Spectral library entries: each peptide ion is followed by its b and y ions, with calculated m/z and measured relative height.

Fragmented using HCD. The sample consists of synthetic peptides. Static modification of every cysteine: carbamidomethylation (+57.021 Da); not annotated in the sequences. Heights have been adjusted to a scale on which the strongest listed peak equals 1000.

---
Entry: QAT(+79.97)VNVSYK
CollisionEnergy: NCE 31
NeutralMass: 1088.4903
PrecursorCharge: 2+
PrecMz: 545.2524
mz_values: [147.113,200.103,310.176,355.198,381.117,397.208,496.277,610.320,709.388,890.402,961.439]
intensity_values: [300,90,260,30,40,590,370,1000,330,30,30]
assignment: ["y1","b2","y2","y6^2","b3","y3","y4","y5","y6","y7","y8"]

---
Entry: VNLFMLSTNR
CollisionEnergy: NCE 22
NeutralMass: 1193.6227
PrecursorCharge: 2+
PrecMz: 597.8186
mz_values: [175.119,214.119,289.162,327.203,390.210,474.271,477.242,491.263,590.326,605.312,718.396,721.366,868.435,981.519]
intensity_values: [30,710,40,530,130,180,600,150,580,170,120,930,1000,560]
assignment: ["y1","b2","y2","b3","y3","b4","y4","y8^2","y5","b5","b6","y6","y7","y8"]

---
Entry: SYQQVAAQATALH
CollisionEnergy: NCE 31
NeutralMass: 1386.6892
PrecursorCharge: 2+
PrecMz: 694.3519
mz_values: [156.077,251.103,269.161,340.198,356.193,379.161,441.246,507.220,512.283,569.304,606.288,640.341,677.325,711.378,748.362,782.416,881.484,947.458,1009.543,1137.601]
intensity_values: [440,280,210,190,80,280,220,300,240,50,150,180,30,480,30,1000,490,20,250,40]
assignment: ["y1","b2","y2","y3","y7^2","b3","y4","b4","y5","y11^2","b5","y6","b6","y7","b7","y8","y9","b9","y10","y11"]